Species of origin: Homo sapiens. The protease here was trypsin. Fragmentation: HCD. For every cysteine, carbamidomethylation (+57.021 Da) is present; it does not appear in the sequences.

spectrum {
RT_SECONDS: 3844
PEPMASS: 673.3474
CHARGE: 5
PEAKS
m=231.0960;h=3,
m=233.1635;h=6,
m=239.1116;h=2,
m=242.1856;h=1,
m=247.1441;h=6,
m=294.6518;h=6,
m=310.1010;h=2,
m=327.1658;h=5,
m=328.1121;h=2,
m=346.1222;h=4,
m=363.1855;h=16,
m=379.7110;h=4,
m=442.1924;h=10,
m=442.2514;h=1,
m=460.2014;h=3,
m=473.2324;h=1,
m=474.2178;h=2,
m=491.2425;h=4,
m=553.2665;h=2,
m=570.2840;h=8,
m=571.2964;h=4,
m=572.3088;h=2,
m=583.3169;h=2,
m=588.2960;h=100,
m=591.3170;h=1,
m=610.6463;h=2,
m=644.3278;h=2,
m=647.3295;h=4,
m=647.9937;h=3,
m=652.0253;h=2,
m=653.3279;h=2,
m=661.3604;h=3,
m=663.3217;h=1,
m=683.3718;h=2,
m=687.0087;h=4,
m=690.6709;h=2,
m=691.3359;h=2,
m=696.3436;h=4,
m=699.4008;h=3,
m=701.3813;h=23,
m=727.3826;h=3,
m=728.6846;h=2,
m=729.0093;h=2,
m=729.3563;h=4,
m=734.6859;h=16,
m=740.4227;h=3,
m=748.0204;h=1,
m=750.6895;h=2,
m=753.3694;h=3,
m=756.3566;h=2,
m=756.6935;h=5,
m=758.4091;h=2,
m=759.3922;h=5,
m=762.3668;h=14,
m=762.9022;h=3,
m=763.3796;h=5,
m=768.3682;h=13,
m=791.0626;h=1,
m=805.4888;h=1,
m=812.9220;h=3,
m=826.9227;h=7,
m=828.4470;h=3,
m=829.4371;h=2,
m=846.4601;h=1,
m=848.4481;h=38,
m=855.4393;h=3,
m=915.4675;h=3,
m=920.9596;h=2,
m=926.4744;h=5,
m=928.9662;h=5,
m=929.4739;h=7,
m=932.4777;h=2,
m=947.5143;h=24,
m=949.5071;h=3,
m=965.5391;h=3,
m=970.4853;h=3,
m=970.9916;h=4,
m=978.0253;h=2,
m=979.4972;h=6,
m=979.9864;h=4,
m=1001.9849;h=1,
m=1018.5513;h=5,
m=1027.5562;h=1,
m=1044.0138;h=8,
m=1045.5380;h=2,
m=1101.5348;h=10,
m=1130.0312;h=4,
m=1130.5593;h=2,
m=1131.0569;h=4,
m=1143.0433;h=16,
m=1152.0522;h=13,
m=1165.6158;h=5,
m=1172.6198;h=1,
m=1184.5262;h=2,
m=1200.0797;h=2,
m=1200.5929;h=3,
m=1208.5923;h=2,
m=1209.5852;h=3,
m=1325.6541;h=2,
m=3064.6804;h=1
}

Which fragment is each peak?
363.19 y3; 491.24 y4; 588.30 y5; 294.65 y5²⁺; 701.38 y6; 848.45 y7; 699.40 b6; 846.46 b7; 947.51 b8; 1018.55 b9; 1165.62 b10; 583.32 b10²⁺; 1325.65 b11; 663.32 b11²⁺; 727.38 b12²⁺; 762.90 b13²⁺; 826.92 b14²⁺; 855.44 b15²⁺; 928.97 b16²⁺; 979.50 b17²⁺; 653.33 b17³⁺; 1044.01 b18²⁺; 696.34 b18³⁺; 1101.53 b19²⁺; 734.69 b19³⁺; 1152.05 b20²⁺; 768.37 b20³⁺; 1208.59 b21²⁺; 473.23 y4-H2O; 474.22 y4-NH3; 570.28 y5-H2O; 683.37 y6-H2O; 828.45 b7-H2O; 829.44 b7-NH3; 970.49 b17-H2O²⁺; 1143.04 b20-H2O²⁺; 1200.08 b21-NH3²⁺; 231.10 internal TE; 242.19 internal LK; 247.14 internal VF; 327.17 internal PQT; 328.11 internal TED-H2O; 346.12 internal TED; 442.19 internal PQTD; 929.47 b16²⁺+i; 970.99 b17-H2O²⁺+i

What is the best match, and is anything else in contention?
AELKEKFTAFCKAQGFTEDTIVFLPQTDK 99%

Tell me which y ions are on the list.
y3, y4, y5, y6 and y7.

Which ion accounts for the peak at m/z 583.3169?
m/z 583.3169 is assigned as b10²⁺, that is, the first 10 residues (AELKEKFTAF), charge 2+.

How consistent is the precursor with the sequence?
The calculated m/z comes out at 673.3454, for an error of +3.0 ppm.